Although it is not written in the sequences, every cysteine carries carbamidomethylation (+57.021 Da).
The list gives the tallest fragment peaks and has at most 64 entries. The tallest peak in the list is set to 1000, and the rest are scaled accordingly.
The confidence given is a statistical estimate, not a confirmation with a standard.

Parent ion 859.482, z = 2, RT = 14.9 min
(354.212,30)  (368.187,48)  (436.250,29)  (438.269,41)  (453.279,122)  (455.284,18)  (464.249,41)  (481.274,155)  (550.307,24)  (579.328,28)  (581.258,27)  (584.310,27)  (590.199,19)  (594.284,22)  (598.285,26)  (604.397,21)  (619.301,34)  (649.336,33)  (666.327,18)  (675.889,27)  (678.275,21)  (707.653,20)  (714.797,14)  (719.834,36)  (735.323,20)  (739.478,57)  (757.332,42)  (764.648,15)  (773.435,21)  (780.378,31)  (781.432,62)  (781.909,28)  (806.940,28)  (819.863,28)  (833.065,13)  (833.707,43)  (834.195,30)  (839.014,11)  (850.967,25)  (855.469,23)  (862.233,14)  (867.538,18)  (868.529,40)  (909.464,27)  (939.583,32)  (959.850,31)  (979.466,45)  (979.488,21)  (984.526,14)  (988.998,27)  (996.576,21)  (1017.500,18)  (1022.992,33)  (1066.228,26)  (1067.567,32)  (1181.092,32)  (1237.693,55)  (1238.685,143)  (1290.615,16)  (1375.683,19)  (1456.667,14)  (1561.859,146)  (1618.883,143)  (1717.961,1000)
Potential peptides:
  VGPNLPDSAQPLQLLR [strong]
Mods: none
Molecular formula: C76H128N22O23
Explained intensity: 59%
Cleavages seen: 7 of 15
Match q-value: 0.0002
Protein's organism: Mus musculus
Measured neutral mass: 1716.949 Da
Stretches of unproven order: P3-N4, P6-S8, P11-R16
Peak labels: 368.187 b4, 453.279 a5, 464.249 b5-17, 481.274 b5, 675.889 y12(2+), 739.478 y6, 780.378 b8, 781.432 y14(2+), 850.967 precursor-17(2+), 867.538 y7, 979.488 b10, 1237.693 y11, 1561.859 y14, 1618.883 y15, 1717.961 precursor

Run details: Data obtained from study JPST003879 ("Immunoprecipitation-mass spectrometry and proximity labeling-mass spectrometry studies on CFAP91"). organism=Mus musculus. Proteolytic enzyme: trypsin.